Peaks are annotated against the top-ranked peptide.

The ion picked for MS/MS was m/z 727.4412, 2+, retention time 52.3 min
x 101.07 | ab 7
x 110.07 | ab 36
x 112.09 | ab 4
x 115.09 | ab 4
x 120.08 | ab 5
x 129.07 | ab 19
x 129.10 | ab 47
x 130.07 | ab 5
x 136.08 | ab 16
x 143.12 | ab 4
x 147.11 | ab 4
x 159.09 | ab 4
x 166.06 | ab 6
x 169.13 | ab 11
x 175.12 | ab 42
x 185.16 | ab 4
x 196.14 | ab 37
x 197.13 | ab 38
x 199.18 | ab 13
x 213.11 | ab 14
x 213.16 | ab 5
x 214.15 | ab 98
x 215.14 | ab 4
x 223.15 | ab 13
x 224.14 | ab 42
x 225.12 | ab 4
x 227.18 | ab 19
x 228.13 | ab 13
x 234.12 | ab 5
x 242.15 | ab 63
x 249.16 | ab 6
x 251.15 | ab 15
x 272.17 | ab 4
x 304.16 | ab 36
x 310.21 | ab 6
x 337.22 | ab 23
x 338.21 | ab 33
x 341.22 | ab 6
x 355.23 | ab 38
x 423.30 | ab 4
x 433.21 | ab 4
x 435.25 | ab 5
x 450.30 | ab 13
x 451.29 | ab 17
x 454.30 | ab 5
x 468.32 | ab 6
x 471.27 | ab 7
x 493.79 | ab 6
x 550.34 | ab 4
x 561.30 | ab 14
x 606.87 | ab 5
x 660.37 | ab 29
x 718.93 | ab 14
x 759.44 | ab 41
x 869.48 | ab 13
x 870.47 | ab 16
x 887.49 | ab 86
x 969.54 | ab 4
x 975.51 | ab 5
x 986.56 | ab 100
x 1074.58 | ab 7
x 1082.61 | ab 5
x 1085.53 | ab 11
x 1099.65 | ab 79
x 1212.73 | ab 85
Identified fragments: y1 +R = 175.12 | y2 +E = 304.16 | y3 +E = 433.21 | y4 +K = 561.30 | y5 +V = 660.37 | y6 +V = 759.44 | y7 +Q = 887.49 | y8 +V = 986.56 | y8++ = 493.79 | y9 +L = 1099.65 | y9++ = 550.34 | y10 +I = 1212.73 | y10++ = 606.87 | b2 +QI = 242.15 | b3 +I = 355.23 | b4 +L = 468.32 | y7-H2O = 869.48 | y7-NH3 = 870.47 | y7-H2O++ = 435.25 | y8-NH3 = 969.54 | y9-NH3 = 1082.61 | b2-H2O = 224.14 | b2-NH3 = 225.12 | b3-H2O = 337.22 | b3-NH3 = 338.21 | b4-H2O = 450.30 | b4-NH3 = 451.29 | a1 = 101.07 | a2 = 214.15 | p-NH3++ = 718.93 | int. LV-CO = 185.16 | int. II-CO = 199.18 | int. LV = 213.16 | int. II = 227.18 | int. VQ = 228.13 | int. LVQ = 341.22 | int. ILVQ = 454.30 | imm R-NH3 = 112.09
Candidate peptides:
* QIILVQVVKEER, probability 99%
Precursor mass error: +1.0 ppm | Bond coverage: 10 of 11 | Stretches of unproven order: Q1-I2

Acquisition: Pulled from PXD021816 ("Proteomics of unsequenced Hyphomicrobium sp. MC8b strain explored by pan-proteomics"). The sample under study is from Hyphomicrobium sp. MC8b. The sample: strain: MC8b; material: cells; medium: mineral minimal medium; time: exponential phase; genome: PRJEB40967. The proteins underwent trypsin digestion. Measured on Q Exactive HF.